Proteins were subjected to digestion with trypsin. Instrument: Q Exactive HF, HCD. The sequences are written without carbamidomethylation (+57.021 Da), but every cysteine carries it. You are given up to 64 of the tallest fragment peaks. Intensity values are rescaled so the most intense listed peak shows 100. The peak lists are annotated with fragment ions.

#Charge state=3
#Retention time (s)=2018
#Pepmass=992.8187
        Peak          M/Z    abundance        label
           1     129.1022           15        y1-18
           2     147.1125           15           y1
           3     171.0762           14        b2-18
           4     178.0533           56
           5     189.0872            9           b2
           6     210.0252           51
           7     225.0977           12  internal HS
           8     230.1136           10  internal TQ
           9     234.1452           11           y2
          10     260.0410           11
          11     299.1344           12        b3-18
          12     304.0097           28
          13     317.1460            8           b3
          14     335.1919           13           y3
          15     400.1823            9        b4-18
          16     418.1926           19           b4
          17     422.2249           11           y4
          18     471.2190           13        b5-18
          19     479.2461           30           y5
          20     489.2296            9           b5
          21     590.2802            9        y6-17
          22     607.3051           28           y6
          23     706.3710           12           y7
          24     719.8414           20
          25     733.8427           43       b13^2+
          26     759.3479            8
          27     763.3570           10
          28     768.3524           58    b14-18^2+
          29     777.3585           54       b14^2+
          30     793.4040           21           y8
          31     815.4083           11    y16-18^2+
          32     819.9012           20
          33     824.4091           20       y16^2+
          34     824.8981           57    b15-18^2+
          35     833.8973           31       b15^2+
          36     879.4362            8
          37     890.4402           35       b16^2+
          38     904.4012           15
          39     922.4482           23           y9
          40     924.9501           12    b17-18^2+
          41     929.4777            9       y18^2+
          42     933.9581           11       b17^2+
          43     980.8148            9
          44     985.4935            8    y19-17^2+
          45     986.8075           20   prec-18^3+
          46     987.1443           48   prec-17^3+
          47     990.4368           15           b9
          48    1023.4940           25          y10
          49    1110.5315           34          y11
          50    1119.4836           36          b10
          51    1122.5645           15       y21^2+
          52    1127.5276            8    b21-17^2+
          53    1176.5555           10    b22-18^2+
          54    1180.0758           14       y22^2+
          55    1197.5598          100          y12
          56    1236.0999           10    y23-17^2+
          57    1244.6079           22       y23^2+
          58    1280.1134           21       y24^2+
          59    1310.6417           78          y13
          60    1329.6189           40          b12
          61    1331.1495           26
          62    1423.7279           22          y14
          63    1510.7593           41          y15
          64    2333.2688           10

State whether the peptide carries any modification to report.
The answer is no.

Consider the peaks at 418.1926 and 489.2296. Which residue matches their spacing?
The two peaks differ by 71.0370; this matches alanine (A), residue mass 71.0371.

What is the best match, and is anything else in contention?
STQTAEDKEEPLHSIISSTESVQGSTSK, 99%

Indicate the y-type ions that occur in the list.
y1, y2, y3, y4, y5, y6, y7, y8, y9, y10, y11, y12, y13, y14, y15, y16, y18, y21, y22, y23 and y24.

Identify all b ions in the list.
b2, b3, b4, b5, b9, b10, b12, b13, b14, b15, b16 and b17.